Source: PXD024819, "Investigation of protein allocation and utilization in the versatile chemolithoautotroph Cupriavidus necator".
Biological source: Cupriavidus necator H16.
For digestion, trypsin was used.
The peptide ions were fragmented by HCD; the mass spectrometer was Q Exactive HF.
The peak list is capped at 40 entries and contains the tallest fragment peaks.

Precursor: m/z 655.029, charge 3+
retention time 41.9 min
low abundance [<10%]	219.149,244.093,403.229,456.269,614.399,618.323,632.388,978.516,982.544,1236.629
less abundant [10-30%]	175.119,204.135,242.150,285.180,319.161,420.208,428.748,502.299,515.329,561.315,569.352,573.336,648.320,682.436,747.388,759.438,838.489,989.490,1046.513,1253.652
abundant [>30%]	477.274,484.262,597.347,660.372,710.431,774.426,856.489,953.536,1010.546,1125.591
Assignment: GRGNVIIQN(+0.98)GPPVSAVLDR
Reliability: fairly high, 95%
Competing matches: n/a
Modified residues: deamidation on N9
Molecular formula: C84H143N27O27
Intensity explained: 76%
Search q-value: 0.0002
Protein: ABC transporter (frcB, Q0K137)
Protein positions: 164-182
Taxon: Cupriavidus necator
Stretches of unproven order: G1-V5, N9-G10, L17-D18
Ions assigned:
  175.119 y1
  242.150 int. IQ
  244.093 int. QN(+0.98)
  403.229 y3
  428.748 y8(2+)
  456.269 a5
  477.274 y9(2+)
  484.262 b5
  502.299 y4
  569.352 a6
  573.336 y5
  597.347 b6
  618.323 y12-H2O(2+)
  660.372 y6
  682.436 a7
  710.431 b7
  759.438 y7
  838.489 b8
  856.489 y8
  953.536 y9
  982.544 a10
  1010.546 b10
  1125.591 y11
  1236.629 y12-NH3
  1253.652 y12